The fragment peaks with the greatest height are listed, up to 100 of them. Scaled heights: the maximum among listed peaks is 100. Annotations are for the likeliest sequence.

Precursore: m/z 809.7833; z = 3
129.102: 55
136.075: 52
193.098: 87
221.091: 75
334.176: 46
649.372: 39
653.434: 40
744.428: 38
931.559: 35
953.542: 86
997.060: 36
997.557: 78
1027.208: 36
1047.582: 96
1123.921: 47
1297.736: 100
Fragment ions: 1297.736: y12+; 649.372: y12++; 953.542: y18++; 997.060: y19++ +S; 1047.582: y20++ +T; 221.091: b2+ +GY; 334.176: b3+ +L; 997.557: b19++; 129.102: y1-H2O+; 193.098: a2+; 136.075: immonium Y
ID: GYLTSPEVLGIPLKTDPLVTEGK (confidence 90%)
Modifications: none
Elemental formula: C111H183N25O35
Intensity explained: 79%
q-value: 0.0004
Protein: Aldehyde ferredoxin oxidoreductase (CPZ25_002030, A0A4P9C438)
Species: Eubacterium maltosivorans
Stretches of unproven order: G1-Y2, P6-I11, P12-V19, T20-K23

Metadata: Sampled organism(s): Eubacterium maltosivorans. Eubacterium maltosivorans, a human gut bacterium, was grown on different quaternary amines (carnitine, choline, betaine) and a further condition to identify proteins such as trimethylamine methyltransferases and bacterial microcompartment proteins involved in their degradation. Each condition was done in two biological replicates and analysed by shotgun proteomics. The proteins had been digested by trypsin. Measured on Orbitrap Exploris 480 (HCD).